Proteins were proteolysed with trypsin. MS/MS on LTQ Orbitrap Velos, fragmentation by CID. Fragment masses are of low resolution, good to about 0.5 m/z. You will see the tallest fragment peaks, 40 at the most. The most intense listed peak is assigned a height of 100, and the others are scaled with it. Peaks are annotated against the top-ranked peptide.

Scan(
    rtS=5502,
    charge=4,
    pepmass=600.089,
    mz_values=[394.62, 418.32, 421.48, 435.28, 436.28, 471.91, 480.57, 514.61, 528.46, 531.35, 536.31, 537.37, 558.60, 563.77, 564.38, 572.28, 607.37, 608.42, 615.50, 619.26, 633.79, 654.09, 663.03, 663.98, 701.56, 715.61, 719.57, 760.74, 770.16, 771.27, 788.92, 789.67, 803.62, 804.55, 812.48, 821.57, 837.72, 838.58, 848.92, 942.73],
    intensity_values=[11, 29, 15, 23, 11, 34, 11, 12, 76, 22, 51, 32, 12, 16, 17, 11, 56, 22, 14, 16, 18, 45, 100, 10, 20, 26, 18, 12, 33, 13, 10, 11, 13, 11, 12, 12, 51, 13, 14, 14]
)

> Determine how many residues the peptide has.
The peptide has 19 residues.

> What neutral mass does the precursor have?
It is 2396.327 Da, since (m/z − 1.00728) × 4 gives that value.

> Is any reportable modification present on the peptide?
Yes, this peptide carries an iTRAQ 8-plex tag on the N-terminus.

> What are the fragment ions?
435.28 = y3 +FLR; 536.31 = y4 +T; 607.37 = y5 +A; 821.57 = y7 +DV; 663.03 = y11++; 719.57 = y12++ +L; 770.16 = y13++ +T; 848.92 = y15++ +SA; 418.32 = b1 +(itraq8)-L; 531.35 = b2 +I; 701.56 = b4 +GL; 788.92 = b12++; 715.61 = b11-H2O++; 837.72 = b13-H2O++; 608.42 = y5 isotope

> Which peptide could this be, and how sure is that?
(itraq8)-LIGLSATLPNYEDVATFLR
Reliability: secure